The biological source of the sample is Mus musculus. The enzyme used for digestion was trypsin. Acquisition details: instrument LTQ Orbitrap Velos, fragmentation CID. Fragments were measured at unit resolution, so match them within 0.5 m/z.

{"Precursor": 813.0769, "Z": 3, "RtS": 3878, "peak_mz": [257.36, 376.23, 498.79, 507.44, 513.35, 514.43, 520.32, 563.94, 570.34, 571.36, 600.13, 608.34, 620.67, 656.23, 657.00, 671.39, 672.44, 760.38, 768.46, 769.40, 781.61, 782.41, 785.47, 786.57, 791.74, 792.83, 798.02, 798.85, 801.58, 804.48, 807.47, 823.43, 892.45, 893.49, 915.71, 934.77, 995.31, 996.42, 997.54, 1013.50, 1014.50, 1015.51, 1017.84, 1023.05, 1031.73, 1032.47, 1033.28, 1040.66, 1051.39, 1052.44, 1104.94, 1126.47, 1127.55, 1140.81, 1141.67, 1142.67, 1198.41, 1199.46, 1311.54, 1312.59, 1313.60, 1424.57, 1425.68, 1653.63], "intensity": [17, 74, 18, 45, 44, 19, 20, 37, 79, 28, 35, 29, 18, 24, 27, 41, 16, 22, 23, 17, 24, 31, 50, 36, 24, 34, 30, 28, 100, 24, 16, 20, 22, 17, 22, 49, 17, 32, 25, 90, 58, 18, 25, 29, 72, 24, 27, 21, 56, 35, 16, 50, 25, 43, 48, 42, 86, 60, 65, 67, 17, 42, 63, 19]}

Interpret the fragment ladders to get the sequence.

Charge 3+ and m/z 813.0769 put the neutral mass of the precursor at 2436.209 Da.

With water plus a proton (19.018) as the starting point, the y ladder from the C-terminus reads:
y1 376.23: +357.21 = K(+229.16)
y2 513.35: +137.12 = H
y3 570.34: +56.99 = G
y4 671.39: +101.05 = T
y5 785.47: +114.08 = N
y6 1013.50: +228.03 = C(+125.05)
y7 1126.47: +112.97 = L/I
Step from the last y ion to MH+: 1310.75 = residues left unassigned

b ions read from the N-terminal end; the starting point is a proton (1.007):
b? 608.34: +607.33 = residues left unassigned
b? 823.43: +215.09 = a gap that fits N + T, or Q + S (order open)
b? 1051.39: +227.96 = C(+125.05)
b? 1198.41: +147.02 = F
b? 1311.54: +113.13 = L/I
b? 1424.57: +113.03 = L/I

That gives [607.33 Da][215.09 Da]C(+125.05)FLLC(+125.05)NTGHK(+229.16); these steps do not settle the rest. Read L as L or I.

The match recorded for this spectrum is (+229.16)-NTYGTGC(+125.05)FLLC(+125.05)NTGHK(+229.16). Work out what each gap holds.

(+229.16)-NTY accounts for the 607.33 gap (calc. 607.317).
GTG accounts for the 215.09 gap (calc. 215.091).
Peptide mass: 2436.197 Da (calculated).

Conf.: 0.99
Fragment ions:
376.23,y1
513.35,y2
257.36,y2^2
570.34,y3
671.39,y4
785.47,y5
1013.50,y6
507.44,y6^2
1126.47,y7
563.94,y7^2
620.67,y8^2
915.71,y13^2
608.34,b3
823.43,b6
1051.39,b7
1198.41,b8
600.13,b8^2
1311.54,b9
656.23,b9^2
1424.57,b10
934.77,b13^2
1031.73,b15^2
768.46,y5-17
514.43,y2 13C
571.36,y3 13C
672.44,y4 13C
1014.50,y6 13C
1052.44,b7 13C
1127.55,y7 13C
1199.46,b8 13C
1312.59,b9 13C